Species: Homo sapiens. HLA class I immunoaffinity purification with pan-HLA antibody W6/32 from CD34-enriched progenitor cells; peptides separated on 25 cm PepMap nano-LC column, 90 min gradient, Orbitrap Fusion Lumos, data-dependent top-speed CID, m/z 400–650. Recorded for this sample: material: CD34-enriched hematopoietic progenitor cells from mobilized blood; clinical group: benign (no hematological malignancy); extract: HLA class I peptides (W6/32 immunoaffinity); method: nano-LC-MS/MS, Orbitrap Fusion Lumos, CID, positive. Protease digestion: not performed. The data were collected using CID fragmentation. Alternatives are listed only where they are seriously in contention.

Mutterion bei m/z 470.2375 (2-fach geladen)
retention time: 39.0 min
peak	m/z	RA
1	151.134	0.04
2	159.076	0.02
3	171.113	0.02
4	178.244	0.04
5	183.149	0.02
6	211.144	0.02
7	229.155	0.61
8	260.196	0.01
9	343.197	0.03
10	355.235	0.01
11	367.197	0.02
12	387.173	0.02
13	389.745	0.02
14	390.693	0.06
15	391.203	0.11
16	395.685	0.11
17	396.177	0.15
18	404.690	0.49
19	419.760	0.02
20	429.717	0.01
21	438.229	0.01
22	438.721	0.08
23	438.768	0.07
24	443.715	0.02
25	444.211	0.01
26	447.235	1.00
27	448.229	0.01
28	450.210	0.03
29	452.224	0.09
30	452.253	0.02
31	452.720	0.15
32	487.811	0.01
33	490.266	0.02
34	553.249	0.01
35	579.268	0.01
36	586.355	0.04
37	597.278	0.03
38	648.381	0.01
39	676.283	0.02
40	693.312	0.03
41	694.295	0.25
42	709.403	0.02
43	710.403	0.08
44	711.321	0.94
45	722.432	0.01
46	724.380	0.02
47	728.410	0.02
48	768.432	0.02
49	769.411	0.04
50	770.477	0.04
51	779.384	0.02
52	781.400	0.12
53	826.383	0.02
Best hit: SAGPHFNPL
Confidence in the match: 0.99
Calculated mass: 938.4610 Da
Backbone bonds with an ion: 6 of 8
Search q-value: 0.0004
Source protein: Superoxide dismutase [Cu-Zn] (SOD1, P00441)
Protein positions: 60-68
Taxon: Homo sapiens
Ion assignments: b(2) = 159.076, y(2)-H2O = 211.144, y(2) = 229.155, y(3) = 343.197, y(7)++ = 391.203, b(8)-H2O++ = 395.685, b(8)-NH3++ = 396.177, b(8)++ = 404.690, b(5) = 450.210, y(4) = 490.266, b(6)-H2O = 579.268, b(6) = 597.278, b(7)-H2O = 693.312, b(7)-NH3 = 694.295, b(7) = 711.321, y(6) = 724.380, y(7) = 781.400